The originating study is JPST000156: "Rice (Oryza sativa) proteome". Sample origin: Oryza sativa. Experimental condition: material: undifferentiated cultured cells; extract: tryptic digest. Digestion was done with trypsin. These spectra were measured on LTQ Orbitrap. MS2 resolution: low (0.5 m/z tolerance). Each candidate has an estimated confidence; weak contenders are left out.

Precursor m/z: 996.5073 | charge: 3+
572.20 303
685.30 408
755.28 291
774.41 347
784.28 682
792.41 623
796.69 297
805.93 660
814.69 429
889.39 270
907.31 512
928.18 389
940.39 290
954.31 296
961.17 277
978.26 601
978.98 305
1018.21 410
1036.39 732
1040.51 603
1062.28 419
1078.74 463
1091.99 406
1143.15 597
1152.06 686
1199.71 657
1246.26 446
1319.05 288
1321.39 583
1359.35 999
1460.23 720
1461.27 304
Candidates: {"DLVMLLFETALLTSGFSLEDPNTFGTR": "good, 90%"}
Modified residues: none
Elemental formula: C135H211N31O43S
Theoretical neutral mass: 2986.4998 Da
Backbone bonds with an ion: 11 of 26
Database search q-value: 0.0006
Residues the ladder does not order: D1-L5, T13-S14, G15-L18, P21-R27
Fragment annotation: 1036.39 (y9); 1152.06 (y21^2); 792.41 (y7); 907.31 (y8); 1078.74 (y20^2); 814.69 (y15^2); 1062.28 (b9); 685.30 (b6); 928.18 (y17^2); 774.41 (b14^2); 572.20 (b5); 954.31 (y18-H2O^2); 755.28 (y14-H2O^2); 1319.05 (b24-H2O^2); 961.17 (b8); 889.39 (y8-H2O)